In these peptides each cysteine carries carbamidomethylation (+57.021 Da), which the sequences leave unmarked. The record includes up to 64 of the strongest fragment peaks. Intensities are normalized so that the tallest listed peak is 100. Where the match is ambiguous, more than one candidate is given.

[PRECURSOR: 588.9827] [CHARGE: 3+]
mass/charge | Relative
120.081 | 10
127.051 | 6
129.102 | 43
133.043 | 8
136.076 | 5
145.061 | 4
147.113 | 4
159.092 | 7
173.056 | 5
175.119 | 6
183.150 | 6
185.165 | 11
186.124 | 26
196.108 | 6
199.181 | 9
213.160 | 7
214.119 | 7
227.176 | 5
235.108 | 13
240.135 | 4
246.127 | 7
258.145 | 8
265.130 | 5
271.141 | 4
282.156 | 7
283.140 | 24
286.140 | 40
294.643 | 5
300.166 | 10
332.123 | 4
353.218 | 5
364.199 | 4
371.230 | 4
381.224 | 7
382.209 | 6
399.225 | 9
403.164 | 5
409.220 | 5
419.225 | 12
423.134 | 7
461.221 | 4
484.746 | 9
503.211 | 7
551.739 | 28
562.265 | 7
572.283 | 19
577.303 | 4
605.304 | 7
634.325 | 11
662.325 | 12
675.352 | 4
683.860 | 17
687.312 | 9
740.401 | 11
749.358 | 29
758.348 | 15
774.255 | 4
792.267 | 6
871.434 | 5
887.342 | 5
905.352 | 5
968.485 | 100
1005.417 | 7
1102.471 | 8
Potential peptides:
  GDIIVNGKPIADYFSR | 99%
Formula: C80H125N21O24
Species: Burkholderia thailandensis
Residues whose order the peaks leave open: G1-D2, G7-K8, F14-S15
Peak labels:
- immonium F, 120.081
- immonium Y, 136.076
- a2, 145.061
- b2, 173.056
- y1, 175.119
- internal IV-CO, 185.165
- internal GK, 186.124
- y3-H2O^2, 196.108
- internal II-CO, 199.181
- internal IV, 213.160
- internal VN, 214.119
- internal II, 227.176
- internal FS, 235.108
- a3, 258.145
- internal VNG, 271.141
- b3, 286.140
- internal NGK, 300.166
- a4, 371.230
- b4, 399.225
- y3, 409.220
- y8^2, 484.746
- y4, 572.283
- y10^2, 577.303
- y11^2, 634.325
- y12-NH3^2, 675.352
- y12^2, 683.860
- y5, 687.312
- y13^2, 740.401
- y6, 758.348
- y7, 871.434
- y8, 968.485

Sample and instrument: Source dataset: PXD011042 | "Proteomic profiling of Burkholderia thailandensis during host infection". Organisms in this study: Homo sapiens and Burkholderia thailandensis. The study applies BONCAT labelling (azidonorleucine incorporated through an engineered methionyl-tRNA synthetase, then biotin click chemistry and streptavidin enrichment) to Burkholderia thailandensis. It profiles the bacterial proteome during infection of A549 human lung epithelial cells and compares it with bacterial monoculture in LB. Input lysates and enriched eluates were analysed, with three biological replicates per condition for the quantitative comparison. Conditions of this sample: extract: total lysate (input); fraction: gel band 10. Proteolysis was carried out with trypsin. The data come from Q Exactive.